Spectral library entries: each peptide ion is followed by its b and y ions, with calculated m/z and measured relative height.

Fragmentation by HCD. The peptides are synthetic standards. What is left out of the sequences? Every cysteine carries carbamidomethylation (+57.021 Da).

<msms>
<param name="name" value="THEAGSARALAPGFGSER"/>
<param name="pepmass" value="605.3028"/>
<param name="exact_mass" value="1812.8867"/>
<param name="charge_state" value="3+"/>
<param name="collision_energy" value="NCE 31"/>
<x>175.12 239.11 298.15 368.16 375.18 405.70 410.70 439.19 441.21 448.22 497.76 533.28 595.28 610.31 616.33 652.30 659.85 688.36 723.88 749.36 788.40 820.39 856.93 1004.52 1065.54</x>
<ab>5 45 1 13 7 1 1 3 1 1 3 7 1 1 1 3 2 15 47 10 100 3 1 2 2</ab>
<annotation>"y1" "b2" "y5++" "b3" "y7++" "b8++" "y8++" "b4" "b9++" "y4" "b10++" "b11++" "y5" "b13++" "y12++" "y6" "y13++" "y14++" "y15++" "y7" "y16++" "y8" "y17++" "y10" "b11"</annotation>
</msms>

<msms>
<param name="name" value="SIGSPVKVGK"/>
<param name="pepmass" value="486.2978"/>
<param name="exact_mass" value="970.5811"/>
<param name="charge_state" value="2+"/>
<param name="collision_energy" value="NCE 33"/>
<x>147.11 201.12 204.13 258.14 303.20 314.21 345.18 357.73 386.24 431.30 442.78 530.37 627.42 714.45 768.46 771.47 825.48</x>
<ab>8 36 9 15 9 12 4 3 3 16 2 4 53 8 2 100 2</ab>
<annotation>"y1" "b2" "y2" "b3" "y3" "y6++" "b4" "y7++" "y8++" "y4" "y9++" "y5" "y6" "y7" "b8" "y8" "b9"</annotation>
</msms>

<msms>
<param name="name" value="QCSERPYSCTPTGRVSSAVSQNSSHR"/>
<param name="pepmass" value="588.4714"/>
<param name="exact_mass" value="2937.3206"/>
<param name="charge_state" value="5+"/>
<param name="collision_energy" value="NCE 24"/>
<x>175.12 200.11 243.62 289.10 300.65 312.18 364.68 399.21 408.19 486.24 524.93 557.28 580.28 590.97 600.28 635.25 644.31 673.32 675.64 708.66 728.34 737.67 760.03 815.38 835.42 1012.95 1062.48</x>
<ab>4 2 4 6 6 3 3 11 20 19 2 100 12 25 31 3 7 10 14 7 11 9 7 10 6 5 3</ab>
<annotation>"y1" "y3++" "y4++" "b2" "y5++" "y2" "y6++" "y3" "y7++" "y4" "y15+++" "y16+++" "y11++" "y17+++" "y5" "b10++" "y18+++" "y19+++" "b18+++" "b19+++" "y6" "b20+++" "y21+++" "y7" "y16++" "b18++" "b19++"</annotation>
</msms>

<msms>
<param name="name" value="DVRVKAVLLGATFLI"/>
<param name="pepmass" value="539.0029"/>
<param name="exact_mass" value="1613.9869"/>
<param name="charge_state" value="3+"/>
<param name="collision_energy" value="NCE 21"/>
<x>132.10 245.19 561.85 612.38 685.91 734.44 742.45 994.64</x>
<ab>45 17 2 18 100 4 84 2</ab>
<annotation>"y1" "y2" "b11++" "b12++" "b13++" "y7" "b14++" "b9"</annotation>
</msms>

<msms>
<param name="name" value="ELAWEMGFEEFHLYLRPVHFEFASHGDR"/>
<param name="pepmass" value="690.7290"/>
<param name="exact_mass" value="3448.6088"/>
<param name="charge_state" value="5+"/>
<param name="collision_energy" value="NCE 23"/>
<x>175.12 243.13 314.17 347.17 500.25 533.24 571.26 610.97 642.30 694.35 743.38 777.88 786.39 789.36 829.40 878.43 897.43 915.96 918.41 941.11 984.13</x>
<ab>17 72 34 8 8 10 7 12 25 26 16 8 26 9 60 21 100 11 7 73 69</ab>
<annotation>"y1" "b2" "b3" "y3" "b4" "y9++" "y5" "y15+++" "y6" "y17+++" "y18+++" "y13++" "y19+++" "y7" "y20+++" "y21+++" "y22+++" "y15++" "y8" "y23+++" "y24+++"</annotation>
</msms>

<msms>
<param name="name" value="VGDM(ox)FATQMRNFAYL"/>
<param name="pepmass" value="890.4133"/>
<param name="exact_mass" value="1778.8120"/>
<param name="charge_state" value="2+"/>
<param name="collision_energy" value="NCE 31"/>
<x>132.10 157.10 272.12 295.17 366.20 419.16 566.23 577.26 634.28 637.27 707.82 743.33 783.41 914.46 1042.51 1143.56 1153.51 1214.60 1267.56 1361.67 1414.62 1485.66</x>
<ab>6 5 50 74 9 36 14 11 34 13 38 24 34 39 39 98 7 100 9 48 11 25</ab>
<annotation>"y1" "b2" "b3" "y2" "y3" "b4" "b5" "b10++" "b11++" "b6" "b12++" "b13++" "y6" "y7" "y8" "y9" "b10" "y10" "b11" "y11" "b12" "b13"</annotation>
</msms>

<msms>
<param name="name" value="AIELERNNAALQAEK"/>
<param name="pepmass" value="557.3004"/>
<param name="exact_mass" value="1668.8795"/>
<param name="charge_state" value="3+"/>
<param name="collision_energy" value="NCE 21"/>
<x>147.11 185.13 276.16 294.67 314.17 330.19 347.19 427.26 470.75 475.25 506.26 541.78 556.30 557.80 588.34 622.32 659.37 678.87 730.41 743.39 799.93 826.44 844.45 940.48 958.50 1011.52 1082.56</x>
<ab>1 16 1 1 5 1 1 1 4 2 7 2 1 5 5 10 11 23 2 100 1 1 1 1 1 1 1</ab>
<annotation>"y1" "b2" "y2" "y5++" "b3" "y6++" "y3" "b4" "b8++" "y4" "b9++" "b10++" "b5" "y10++" "y5" "y11++" "y6" "y12++" "y7" "y13++" "y14++" "b7" "y8" "b8" "y9" "b9" "b10"</annotation>
</msms>